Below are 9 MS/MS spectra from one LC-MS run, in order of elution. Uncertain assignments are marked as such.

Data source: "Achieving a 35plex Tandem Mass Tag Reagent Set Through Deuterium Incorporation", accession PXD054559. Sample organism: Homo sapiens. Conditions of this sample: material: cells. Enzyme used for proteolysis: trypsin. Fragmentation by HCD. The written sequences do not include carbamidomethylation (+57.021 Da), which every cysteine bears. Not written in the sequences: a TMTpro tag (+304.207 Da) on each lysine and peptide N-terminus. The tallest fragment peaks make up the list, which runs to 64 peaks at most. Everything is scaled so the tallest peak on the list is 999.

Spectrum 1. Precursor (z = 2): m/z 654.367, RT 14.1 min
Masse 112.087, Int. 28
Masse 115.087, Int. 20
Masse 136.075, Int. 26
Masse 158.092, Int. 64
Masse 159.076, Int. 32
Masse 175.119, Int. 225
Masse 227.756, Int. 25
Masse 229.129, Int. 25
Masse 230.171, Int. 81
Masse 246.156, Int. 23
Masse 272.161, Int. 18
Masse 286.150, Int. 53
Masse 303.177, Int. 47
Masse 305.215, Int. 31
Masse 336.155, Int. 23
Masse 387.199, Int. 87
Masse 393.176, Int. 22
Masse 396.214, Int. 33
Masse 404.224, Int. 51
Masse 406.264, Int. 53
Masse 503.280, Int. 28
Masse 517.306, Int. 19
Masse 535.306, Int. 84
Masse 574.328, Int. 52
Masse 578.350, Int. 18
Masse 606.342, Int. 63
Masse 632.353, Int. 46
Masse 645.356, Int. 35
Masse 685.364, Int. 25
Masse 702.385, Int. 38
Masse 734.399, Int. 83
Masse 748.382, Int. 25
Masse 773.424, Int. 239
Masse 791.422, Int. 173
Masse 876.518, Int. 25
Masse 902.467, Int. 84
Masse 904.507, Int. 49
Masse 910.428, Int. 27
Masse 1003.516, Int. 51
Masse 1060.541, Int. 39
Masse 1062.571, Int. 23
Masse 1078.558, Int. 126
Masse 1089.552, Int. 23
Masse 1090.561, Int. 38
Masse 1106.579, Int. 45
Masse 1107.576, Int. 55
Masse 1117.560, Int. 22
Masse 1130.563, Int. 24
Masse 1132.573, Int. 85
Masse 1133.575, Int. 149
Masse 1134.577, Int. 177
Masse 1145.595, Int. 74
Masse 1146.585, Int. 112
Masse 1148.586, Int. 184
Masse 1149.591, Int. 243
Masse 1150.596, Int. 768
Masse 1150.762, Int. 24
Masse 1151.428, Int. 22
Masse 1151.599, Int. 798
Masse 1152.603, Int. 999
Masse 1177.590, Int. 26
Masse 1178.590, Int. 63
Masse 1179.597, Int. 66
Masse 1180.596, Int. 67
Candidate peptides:
1. TEAQGITGAR 99%
Residues whose order the peaks leave open: none
Fragment matches: 112.087 (R-17 immonium), 158.092 (y1-17), 175.119 (y1), 229.129 (y2-17), 246.156 (y2), 272.161 (internal GIT), 286.150 (y3-17), 303.177 (y3), 305.215 (cleaved tag), 387.199 (y4-17), 404.224 (y4), 406.264 (b1), 517.306 (y5), 535.306 (b2), 574.328 (y6), 578.350 (a3), 606.342 (b3), 645.356 (precursor-18^2), 685.364 (y7-17), 702.385 (y7), 734.399 (b4), 773.424 (y8), 791.422 (b5), 902.467 (y9), 904.507 (b6), 1062.571 (b8)

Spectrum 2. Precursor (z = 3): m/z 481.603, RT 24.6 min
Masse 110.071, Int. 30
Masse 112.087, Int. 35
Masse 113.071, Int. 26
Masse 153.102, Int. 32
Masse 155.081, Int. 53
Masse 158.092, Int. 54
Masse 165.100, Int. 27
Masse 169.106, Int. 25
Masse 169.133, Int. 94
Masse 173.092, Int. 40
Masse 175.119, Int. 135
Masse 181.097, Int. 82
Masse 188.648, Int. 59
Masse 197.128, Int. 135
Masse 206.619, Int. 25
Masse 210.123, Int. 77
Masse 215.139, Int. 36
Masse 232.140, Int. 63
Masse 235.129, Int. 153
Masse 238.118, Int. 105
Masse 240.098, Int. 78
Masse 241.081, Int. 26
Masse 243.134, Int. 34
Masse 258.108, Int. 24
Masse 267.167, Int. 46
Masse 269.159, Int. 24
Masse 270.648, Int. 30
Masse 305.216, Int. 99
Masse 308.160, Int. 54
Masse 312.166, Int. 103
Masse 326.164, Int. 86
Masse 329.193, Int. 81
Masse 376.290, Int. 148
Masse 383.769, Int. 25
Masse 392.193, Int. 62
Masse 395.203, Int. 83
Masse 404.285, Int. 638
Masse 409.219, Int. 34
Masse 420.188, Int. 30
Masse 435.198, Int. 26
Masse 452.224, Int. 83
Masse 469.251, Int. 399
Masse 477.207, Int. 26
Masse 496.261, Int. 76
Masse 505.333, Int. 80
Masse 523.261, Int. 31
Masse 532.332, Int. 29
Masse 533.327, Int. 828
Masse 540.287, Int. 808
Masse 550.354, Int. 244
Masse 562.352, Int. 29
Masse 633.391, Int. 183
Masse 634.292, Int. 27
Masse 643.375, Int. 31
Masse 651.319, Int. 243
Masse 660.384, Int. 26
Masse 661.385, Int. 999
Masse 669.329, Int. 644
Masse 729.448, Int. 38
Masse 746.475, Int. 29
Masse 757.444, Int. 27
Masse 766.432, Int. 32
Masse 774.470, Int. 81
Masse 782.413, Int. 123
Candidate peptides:
1. VEQIEAGT(-h2o)PGR 90%
Residues whose order the peaks leave open: none
Fragment matches: 112.087 (R-17 immonium), 153.102 (internal T(-h2o)P-28), 155.081 (internal PG), 158.092 (y1-17), 165.100 (y3^2), 175.119 (y1), 181.097 (internal T(-h2o)P), 206.619 (y4^2), 215.139 (internal IE-28), 232.140 (y2), 235.129 (y5^2), 238.118 (internal GT(-h2o)P), 240.098 (internal EQ-18), 243.134 (internal IE), 258.108 (internal EQ), 270.648 (y6^2), 305.216 (cleaved tag), 312.166 (y3-17), 326.164 (y7-18^2), 329.193 (y3), 376.290 (a1), 395.203 (y4-17), 404.285 (b1), 452.224 (y5-17), 469.251 (y5), 505.333 (a2), 523.261 (y6-17), 533.327 (b2), 540.287 (y6), 633.391 (a3), 643.375 (b3-18), 651.319 (y7-18), 661.385 (b3), 669.329 (y7), 746.475 (a4), 757.444 (b4-17), 774.470 (b4), 782.413 (y8)

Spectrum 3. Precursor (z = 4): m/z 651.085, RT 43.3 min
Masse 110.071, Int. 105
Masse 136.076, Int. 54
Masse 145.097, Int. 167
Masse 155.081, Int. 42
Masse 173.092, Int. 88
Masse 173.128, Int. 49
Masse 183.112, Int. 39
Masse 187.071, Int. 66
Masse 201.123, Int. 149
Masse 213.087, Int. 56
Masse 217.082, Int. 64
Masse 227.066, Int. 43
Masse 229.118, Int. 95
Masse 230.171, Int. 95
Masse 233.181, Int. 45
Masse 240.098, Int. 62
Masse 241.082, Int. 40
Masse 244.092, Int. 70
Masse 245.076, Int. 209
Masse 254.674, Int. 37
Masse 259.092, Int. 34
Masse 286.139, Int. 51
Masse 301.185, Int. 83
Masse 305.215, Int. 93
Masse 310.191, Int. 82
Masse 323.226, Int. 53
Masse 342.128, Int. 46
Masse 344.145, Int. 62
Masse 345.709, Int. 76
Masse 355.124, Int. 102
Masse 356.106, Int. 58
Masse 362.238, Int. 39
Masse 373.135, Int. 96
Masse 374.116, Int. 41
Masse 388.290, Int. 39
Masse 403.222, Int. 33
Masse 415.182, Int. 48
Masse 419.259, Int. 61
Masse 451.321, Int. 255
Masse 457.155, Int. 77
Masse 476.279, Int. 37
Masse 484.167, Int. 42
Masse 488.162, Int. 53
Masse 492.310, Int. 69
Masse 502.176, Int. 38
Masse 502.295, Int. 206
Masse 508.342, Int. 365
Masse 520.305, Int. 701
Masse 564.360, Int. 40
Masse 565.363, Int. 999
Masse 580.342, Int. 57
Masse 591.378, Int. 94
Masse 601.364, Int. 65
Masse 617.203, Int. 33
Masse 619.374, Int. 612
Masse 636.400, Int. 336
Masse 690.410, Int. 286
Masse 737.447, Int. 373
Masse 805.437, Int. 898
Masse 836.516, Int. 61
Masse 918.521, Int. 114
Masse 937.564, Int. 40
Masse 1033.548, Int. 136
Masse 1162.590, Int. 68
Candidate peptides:
1. GGTVADLDEQDEETVTAGGK at M+1 98%
Residues whose order the peaks leave open: Q10-E13
Fragment matches: 145.097 (internal TA-28), 155.081 (internal TA-18), 173.092 (internal TA), 173.128 (internal TV-28), 183.112 (internal TV-18), 187.071 (internal AD), 201.123 (internal TV), 217.082 (internal DE-28), 227.066 (internal DE-18), 229.118 (internal DL), 241.082 (internal EE-18), 244.092 (internal QD), 245.076 (internal DE), 254.674 (y2^2), 259.092 (internal EE), 286.139 (internal VAD), 305.215 (cleaved tag), 310.191 (y4-17^2), 344.145 (internal DLD), 355.124 (internal DEQ-18), 362.238 (b1), 373.135 (internal DEQ), 415.182 (internal ADLD), 419.259 (b2), 451.321 (y1), 488.162 (internal DEQD), 492.310 (a3), 502.176 (internal EQDE), 502.295 (b3-18), 508.342 (y2), 520.305 (b3), 565.363 (y3), 591.378 (a4), 601.364 (b4-18), 619.374 (b4), 636.400 (y4), 690.410 (b5), 737.447 (y5), 805.437 (b6), 836.516 (y6), 918.521 (b7), 937.564 (y7), 1033.548 (b8), 1162.590 (b9)

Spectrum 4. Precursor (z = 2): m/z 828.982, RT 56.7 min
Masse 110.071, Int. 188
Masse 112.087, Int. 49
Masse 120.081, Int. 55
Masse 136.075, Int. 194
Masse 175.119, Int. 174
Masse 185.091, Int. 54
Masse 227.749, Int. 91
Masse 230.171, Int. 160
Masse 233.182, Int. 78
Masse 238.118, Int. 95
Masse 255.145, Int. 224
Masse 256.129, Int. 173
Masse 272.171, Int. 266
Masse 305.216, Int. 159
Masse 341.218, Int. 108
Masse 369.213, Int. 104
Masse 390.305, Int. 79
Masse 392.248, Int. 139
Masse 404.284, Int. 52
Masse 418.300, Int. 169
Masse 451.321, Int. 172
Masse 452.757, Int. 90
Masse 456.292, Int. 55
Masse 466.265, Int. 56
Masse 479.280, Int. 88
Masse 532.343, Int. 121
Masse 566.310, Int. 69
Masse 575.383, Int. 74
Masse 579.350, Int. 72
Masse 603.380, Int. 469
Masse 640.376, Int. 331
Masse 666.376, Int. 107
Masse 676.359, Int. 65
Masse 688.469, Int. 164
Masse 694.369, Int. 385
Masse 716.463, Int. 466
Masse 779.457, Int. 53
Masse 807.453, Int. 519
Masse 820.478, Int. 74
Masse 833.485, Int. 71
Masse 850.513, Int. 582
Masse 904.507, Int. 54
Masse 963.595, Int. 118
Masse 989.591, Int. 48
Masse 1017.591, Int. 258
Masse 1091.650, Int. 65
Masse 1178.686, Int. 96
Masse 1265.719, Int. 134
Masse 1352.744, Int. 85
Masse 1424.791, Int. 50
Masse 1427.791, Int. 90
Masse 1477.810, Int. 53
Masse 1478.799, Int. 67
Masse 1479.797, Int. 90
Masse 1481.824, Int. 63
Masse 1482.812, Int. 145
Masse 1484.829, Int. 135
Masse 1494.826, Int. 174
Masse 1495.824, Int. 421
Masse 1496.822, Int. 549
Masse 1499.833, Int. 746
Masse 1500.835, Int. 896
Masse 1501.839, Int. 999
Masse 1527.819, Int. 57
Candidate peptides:
1. SSSQLPIPSAIPR 99%
Residues whose order the peaks leave open: P8-S9, A10-I11
Fragment matches: 112.087 (R-17 immonium), 175.119 (y1), 238.118 (internal PSA-18), 255.145 (y2-17), 256.129 (internal PSA), 272.171 (y2), 305.216 (cleaved tag), 369.213 (internal IPSA), 392.248 (b1), 456.292 (y4), 466.265 (internal PIPSA), 479.280 (b2), 566.310 (b3), 579.350 (internal PIPSAI), 640.376 (y6), 666.376 (a4), 676.359 (b4-18), 694.369 (b4), 779.457 (a5), 807.453 (b5), 820.478 (precursor-17^2), 833.485 (y8-17), 850.513 (y8), 904.507 (b6), 963.595 (y9), 989.591 (a7), 1017.591 (b7), 1091.650 (y10), 1178.686 (y11), 1265.719 (y12)

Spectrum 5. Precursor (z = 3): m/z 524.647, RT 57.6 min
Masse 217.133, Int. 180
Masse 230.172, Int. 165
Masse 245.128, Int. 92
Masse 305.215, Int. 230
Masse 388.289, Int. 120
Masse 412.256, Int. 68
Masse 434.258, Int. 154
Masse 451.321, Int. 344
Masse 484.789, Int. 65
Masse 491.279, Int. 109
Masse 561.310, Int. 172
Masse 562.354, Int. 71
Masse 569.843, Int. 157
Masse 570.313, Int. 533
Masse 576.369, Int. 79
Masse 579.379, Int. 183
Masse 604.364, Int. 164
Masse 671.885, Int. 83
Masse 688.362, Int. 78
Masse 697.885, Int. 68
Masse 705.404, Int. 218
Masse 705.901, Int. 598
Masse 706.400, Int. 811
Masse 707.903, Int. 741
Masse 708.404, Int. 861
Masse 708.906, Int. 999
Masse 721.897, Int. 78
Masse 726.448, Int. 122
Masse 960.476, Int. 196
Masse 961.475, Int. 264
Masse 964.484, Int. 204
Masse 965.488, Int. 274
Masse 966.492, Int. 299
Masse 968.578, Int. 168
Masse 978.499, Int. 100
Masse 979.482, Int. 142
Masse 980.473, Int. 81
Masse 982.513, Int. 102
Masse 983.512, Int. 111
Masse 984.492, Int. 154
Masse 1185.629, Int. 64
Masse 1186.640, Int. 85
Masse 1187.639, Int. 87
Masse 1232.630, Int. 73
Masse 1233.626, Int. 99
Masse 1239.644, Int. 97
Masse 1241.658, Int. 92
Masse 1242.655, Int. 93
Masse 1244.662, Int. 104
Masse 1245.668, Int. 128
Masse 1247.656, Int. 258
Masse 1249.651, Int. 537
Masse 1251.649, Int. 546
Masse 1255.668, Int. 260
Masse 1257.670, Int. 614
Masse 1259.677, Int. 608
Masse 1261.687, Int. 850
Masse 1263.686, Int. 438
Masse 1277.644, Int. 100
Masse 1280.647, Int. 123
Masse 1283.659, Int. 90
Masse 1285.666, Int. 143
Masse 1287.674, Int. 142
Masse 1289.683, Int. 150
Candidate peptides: not identified

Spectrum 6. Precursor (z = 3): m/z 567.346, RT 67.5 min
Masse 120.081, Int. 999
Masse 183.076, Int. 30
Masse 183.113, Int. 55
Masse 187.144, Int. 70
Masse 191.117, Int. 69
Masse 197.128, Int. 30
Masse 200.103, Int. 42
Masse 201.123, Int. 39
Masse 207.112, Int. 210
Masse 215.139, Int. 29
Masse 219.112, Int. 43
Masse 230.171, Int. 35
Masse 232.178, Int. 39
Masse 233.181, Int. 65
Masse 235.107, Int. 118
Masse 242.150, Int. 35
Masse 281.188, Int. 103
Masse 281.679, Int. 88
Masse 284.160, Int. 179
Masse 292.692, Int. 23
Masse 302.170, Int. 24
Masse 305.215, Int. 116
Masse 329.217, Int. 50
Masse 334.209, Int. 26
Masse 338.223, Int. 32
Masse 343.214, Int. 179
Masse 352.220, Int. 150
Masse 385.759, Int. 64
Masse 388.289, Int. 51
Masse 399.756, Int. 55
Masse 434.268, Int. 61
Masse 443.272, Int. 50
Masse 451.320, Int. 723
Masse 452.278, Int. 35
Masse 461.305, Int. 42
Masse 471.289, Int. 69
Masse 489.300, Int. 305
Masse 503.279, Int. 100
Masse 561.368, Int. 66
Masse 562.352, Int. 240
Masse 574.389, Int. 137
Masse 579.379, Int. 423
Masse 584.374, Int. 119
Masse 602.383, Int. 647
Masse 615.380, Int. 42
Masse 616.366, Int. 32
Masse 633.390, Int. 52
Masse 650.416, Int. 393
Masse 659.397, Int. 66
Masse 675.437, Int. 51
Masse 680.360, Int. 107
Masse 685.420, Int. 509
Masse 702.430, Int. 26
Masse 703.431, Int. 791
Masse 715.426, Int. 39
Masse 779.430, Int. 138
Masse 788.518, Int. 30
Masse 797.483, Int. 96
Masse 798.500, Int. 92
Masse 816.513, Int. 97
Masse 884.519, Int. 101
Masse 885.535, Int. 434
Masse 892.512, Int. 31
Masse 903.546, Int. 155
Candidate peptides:
1. PSLTISFAQK 99%
Residues whose order the peaks leave open: P1-S2
Fragment matches: 120.081 (F immonium), 183.113 (internal SL-18), 187.144 (internal LT-28), 191.117 (internal FA-28), 197.128 (internal LT-18), 200.103 (internal AQ), 201.123 (internal SL), 207.112 (internal SF-28), 215.139 (internal LT), 219.112 (internal FA), 235.107 (internal SF), 281.679 (y2-17^2), 284.160 (internal SLT-18), 302.170 (internal SLT), 305.215 (cleaved tag), 451.320 (y1), 461.305 (a2), 471.289 (b2-18), 489.300 (b2), 561.368 (y2-18), 562.352 (y2-17), 574.389 (a3), 579.379 (y2), 584.374 (b3-18), 602.383 (b3), 633.390 (y3-17), 650.416 (y3), 675.437 (a4), 685.420 (b4-18), 703.431 (b4), 788.518 (a5), 797.483 (y4), 798.500 (b5-18), 816.513 (b5), 884.519 (y5), 885.535 (b6-18), 903.546 (b6)

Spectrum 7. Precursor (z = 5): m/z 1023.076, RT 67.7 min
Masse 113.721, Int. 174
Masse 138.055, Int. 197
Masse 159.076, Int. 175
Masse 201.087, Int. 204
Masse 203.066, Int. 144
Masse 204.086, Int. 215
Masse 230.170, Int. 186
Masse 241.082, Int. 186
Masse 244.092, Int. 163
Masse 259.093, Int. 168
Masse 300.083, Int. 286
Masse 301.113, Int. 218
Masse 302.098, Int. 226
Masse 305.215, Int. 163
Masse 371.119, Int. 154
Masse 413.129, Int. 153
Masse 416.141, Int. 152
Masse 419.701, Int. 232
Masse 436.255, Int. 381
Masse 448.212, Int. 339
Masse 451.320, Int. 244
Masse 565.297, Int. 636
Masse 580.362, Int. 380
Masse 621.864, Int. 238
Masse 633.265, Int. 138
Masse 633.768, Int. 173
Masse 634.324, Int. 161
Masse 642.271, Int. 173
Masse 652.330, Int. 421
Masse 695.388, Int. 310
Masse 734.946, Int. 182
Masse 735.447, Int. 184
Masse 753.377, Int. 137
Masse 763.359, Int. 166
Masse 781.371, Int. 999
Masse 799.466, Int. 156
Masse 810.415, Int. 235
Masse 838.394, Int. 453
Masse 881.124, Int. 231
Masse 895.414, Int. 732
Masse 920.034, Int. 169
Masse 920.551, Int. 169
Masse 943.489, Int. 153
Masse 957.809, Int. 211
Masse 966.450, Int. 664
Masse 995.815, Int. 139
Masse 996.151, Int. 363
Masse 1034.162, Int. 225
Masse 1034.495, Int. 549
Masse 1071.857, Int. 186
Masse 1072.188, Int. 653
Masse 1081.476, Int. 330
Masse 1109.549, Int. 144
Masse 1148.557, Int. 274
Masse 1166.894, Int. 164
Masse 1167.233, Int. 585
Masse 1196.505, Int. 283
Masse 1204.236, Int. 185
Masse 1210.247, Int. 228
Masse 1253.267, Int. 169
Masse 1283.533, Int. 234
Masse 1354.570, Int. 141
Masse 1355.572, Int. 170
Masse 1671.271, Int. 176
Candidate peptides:
1. MESEGGADDSAEEGDLLDDDDNEDRGDDQLELIKDDEK at M+1 95%
Residues whose order the peaks leave open: G14-D15, D19-D28, Q29-L30
Fragment matches: 159.076 (internal SA), 201.087 (internal AE), 203.066 (internal DS), 241.082 (internal EE-18), 244.092 (internal NE), 259.093 (internal EE), 301.113 (internal GGAD), 302.098 (internal ADD), 305.215 (cleaved tag), 416.141 (internal GDDQ), 436.255 (b1), 451.320 (y1), 565.297 (b2), 580.362 (y2), 621.864 (y5^2), 634.324 (b3-18), 652.330 (b3), 695.388 (y3), 734.946 (y7^2), 735.447 (y7^2 isotope), 753.377 (a4), 763.359 (b4-18), 781.371 (b4), 799.466 (y8^2), 810.415 (y4), 838.394 (b5), 895.414 (b6), 920.034 (y10^2), 966.450 (b7), 995.815 (y20^3), 996.151 (y20^3 isotope), 1034.162 (y21^3), 1034.495 (y21^3 isotope), 1071.857 (y22^3), 1072.188 (y22^3 isotope), 1081.476 (b8), 1109.549 (y23^3), 1166.894 (y25^3), 1167.233 (y25^3 isotope), 1196.505 (b9), 1283.533 (b10), 1354.570 (b11), 1355.572 (b11 isotope)

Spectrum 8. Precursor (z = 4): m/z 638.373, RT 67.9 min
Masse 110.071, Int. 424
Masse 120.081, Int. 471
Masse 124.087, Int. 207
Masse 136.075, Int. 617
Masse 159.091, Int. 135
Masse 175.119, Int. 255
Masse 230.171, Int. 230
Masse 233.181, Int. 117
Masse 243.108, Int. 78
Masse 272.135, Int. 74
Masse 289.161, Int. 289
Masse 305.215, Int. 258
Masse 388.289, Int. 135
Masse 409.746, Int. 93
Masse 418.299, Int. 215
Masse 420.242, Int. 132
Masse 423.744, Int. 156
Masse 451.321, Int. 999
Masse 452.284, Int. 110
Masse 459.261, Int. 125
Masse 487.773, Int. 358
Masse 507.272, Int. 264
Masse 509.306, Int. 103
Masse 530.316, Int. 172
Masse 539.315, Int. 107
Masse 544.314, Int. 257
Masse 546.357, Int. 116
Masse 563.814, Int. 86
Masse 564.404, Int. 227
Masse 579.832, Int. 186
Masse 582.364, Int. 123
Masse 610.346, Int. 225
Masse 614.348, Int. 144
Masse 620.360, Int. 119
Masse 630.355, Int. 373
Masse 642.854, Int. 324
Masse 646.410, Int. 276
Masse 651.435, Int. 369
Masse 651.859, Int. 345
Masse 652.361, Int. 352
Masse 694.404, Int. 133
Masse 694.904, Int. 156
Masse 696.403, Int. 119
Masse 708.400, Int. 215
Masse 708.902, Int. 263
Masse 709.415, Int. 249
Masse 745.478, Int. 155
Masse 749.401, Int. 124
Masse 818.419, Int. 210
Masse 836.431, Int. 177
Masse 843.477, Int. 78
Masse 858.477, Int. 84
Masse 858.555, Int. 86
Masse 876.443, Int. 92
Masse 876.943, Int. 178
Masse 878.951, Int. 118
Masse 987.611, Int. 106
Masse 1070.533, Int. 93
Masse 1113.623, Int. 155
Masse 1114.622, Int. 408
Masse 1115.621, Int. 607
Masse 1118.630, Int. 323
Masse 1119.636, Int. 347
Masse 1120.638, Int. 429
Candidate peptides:
1. LQYHAGLASGLLNQQSLK at M+1 95%
Residues whose order the peaks leave open: S9-G10, L12-Q15
Fragment matches: 110.071 (H immonium), 136.075 (Y immonium), 305.215 (cleaved tag), 418.299 (b1), 423.744 (b4^2), 451.321 (y1), 459.261 (b5^2), 487.773 (b6^2), 544.314 (b7^2), 546.357 (b2), 564.404 (y2), 579.832 (b8^2), 642.854 (b10-18^2), 651.435 (y3), 651.859 (b10^2), 652.361 (b10^2 isotope), 708.400 (b11^2), 708.902 (b11^2 isotope), 709.415 (b3)

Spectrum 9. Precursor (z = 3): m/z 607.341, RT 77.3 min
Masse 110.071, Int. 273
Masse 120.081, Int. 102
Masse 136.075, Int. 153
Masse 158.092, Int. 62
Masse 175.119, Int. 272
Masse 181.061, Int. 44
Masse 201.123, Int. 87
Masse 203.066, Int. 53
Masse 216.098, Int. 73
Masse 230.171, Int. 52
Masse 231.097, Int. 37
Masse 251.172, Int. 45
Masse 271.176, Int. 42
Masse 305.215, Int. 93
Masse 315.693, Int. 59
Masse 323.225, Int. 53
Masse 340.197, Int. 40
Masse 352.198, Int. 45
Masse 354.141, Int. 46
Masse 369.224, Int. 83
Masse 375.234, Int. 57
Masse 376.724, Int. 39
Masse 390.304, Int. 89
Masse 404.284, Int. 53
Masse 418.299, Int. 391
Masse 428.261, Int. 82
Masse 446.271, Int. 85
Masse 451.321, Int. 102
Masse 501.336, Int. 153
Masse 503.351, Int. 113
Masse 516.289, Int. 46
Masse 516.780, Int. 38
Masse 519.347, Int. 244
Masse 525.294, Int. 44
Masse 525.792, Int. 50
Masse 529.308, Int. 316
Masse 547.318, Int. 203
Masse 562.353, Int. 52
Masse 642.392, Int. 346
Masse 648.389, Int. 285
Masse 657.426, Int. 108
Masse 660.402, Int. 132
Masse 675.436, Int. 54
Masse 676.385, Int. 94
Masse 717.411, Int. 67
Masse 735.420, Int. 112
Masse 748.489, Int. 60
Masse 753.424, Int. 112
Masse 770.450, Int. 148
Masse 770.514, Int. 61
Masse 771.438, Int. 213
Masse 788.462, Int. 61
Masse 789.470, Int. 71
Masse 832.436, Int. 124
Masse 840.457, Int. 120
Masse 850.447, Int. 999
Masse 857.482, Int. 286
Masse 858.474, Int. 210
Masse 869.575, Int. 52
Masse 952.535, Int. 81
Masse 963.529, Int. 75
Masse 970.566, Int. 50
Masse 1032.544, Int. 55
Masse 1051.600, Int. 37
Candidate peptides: unidentified